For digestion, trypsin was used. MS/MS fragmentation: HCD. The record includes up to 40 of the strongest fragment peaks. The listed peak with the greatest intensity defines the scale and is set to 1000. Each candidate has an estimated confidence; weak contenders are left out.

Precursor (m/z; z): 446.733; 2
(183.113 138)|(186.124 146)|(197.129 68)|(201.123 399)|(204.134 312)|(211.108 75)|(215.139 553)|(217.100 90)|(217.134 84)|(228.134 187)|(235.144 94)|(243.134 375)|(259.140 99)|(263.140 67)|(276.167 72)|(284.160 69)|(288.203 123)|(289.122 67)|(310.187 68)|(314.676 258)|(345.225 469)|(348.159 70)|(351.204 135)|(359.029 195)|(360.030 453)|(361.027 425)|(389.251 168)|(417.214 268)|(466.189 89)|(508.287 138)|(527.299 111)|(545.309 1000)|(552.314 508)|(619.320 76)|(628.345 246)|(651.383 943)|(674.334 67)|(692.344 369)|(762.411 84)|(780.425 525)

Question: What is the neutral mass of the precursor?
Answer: From (m/z − 1.00728) × 2 we get 891.451 Da.

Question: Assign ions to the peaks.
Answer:
- y2, 204.13
- y3, 351.20
- y5, 545.31
- y6, 692.34
- b2, 201.12
- b3, 348.16
- y2-H2O, 186.12
- y6-CH4SO, 628.35
- b2-H2O, 183.11
- b3-CH4SO, 284.16

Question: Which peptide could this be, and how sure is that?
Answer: SIM[Oxidation]PPFGK, 0.99
Likely co-fragmented peptide: IEVYLTR (2+, m/z 447.26): b2 243.13, y2 276.17, y3 389.25, y4 552.31, y5 651.38, y6 780.43